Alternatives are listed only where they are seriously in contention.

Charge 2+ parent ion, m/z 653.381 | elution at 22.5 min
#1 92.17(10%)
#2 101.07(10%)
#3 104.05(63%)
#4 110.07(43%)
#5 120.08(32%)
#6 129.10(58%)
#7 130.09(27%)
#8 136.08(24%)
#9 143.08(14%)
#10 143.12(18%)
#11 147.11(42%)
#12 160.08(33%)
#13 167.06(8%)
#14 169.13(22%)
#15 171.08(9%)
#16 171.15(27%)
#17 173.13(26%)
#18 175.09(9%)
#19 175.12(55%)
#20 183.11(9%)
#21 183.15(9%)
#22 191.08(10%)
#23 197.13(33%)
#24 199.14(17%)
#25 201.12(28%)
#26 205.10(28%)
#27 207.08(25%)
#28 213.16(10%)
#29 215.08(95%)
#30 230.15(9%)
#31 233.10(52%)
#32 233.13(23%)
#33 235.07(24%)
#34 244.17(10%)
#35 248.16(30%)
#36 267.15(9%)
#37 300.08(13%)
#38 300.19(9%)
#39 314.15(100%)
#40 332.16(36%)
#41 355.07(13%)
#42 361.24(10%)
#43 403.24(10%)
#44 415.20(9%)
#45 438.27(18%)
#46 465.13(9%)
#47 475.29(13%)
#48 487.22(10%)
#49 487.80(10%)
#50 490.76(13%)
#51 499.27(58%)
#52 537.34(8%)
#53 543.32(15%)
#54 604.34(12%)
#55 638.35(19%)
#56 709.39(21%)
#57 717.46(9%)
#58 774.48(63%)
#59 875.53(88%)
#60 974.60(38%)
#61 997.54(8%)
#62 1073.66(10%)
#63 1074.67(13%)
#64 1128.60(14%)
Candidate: MTVVTGSLTIKR
How sure: 99%
Mods: none
Theoretical neutral mass: 1304.7486 Da
Share of listed intensity explained: 50%
From protein: Pyrimidine/purine nucleoside phosphorylase (ppnP, B6ERS6)
Protein positions: 44-55
Species: Aliivibrio salmonicida
Stretches of unproven order: M1-T2, S7-K11
Fragment assignments: imm M (104.05); int(VV-CO) (171.15); int(TV-CO) (173.13); y1 (175.12); int(TV-H2O) (183.11); int(VV) (199.14); int(TV) (201.12); a2 (205.10); b2-H2O (215.08); b2 (233.10); int(TVV) (300.19); b3-H2O (314.15); b3 (332.16); y8^2+ (438.27); y9^2+ (487.80); y10^2+ (537.34); y6 (717.46); y7 (774.48); y8 (875.53); y9 (974.60); y10 (1073.66); y10 isotope (1074.67)
Another precursor seems to contribute: M(+15.99)SDDMAYNLTK (2+, m/z 652.78): y1 (147.11); b2 (235.07); y2 (248.16); y3 (361.24); b4 (465.13); y4 (475.29); y5 (638.35); y6 (709.39)

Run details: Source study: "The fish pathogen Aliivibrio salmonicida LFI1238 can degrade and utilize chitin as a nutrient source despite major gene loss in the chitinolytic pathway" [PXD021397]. Sample organism: Aliivibrio salmonicida LFI1238. Sample conditions: strain: LFI1238; medium: minimal medium with 1% beta-chitin as sole carbon source; time: mid-exponential phase. The peptides result from digestion with trypsin. Which instrument and fragmentation? Q Exactive and HCD.